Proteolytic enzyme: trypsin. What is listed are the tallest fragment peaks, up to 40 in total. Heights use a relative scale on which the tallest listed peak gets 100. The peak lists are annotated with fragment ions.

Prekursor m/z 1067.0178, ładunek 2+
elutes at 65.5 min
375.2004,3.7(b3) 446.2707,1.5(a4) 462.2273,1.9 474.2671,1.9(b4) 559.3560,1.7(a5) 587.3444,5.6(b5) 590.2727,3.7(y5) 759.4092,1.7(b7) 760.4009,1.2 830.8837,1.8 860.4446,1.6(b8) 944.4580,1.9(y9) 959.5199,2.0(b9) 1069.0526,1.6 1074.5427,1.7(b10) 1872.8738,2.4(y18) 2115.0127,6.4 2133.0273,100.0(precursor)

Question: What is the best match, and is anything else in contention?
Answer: LFNVLGDTVDDGPSLEGEQK
Match probability: 99%

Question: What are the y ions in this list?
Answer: y5, y9 and y18.